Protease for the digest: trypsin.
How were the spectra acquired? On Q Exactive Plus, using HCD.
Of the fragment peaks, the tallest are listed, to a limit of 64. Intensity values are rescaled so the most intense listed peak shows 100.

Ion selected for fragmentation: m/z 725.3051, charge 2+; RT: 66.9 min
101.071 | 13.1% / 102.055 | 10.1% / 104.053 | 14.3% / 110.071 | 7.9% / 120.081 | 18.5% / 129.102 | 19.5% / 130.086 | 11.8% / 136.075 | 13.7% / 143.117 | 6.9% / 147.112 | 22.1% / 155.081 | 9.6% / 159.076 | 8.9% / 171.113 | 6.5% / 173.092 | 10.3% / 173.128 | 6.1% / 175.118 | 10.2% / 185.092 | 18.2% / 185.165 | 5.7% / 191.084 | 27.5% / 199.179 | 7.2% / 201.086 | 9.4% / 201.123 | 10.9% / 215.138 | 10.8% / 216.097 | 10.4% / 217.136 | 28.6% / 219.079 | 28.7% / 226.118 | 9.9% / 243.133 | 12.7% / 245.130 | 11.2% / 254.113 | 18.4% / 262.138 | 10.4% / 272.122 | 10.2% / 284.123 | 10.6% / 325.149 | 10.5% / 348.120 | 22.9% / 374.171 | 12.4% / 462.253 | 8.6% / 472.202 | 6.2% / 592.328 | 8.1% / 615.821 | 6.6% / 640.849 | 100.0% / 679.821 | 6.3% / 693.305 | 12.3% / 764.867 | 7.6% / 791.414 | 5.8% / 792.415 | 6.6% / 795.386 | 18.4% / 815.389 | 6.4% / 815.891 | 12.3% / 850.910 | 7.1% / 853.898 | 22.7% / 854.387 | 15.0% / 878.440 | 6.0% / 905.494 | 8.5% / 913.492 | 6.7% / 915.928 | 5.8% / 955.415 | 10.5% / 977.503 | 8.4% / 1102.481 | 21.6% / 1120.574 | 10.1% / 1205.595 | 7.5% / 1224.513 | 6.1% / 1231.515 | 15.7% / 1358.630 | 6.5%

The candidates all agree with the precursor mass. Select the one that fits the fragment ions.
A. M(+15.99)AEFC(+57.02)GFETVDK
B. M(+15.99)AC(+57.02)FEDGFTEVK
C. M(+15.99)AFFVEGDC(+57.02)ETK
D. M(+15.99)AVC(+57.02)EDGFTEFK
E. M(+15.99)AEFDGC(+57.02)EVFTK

Best fit: A

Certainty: 99%
Annotated peaks: 102.055 = Imm-E, 104.053 = Imm-M, 120.081 = Imm-F, 129.102 = y(1)-H2O, 130.086 = y(1)-NH3, 147.112 = y(1), 155.081 = b(2)-CH4SO, 191.084 = a(2), 219.079 = b(2), 262.138 = y(2), 284.123 = b(3)-CH4SO, 348.120 = b(3), 462.253 = y(4), 693.305 = precursor-CH4SO²⁺, 795.386 = y(7), 955.415 = y(8), 1102.481 = y(9), 1231.515 = y(10)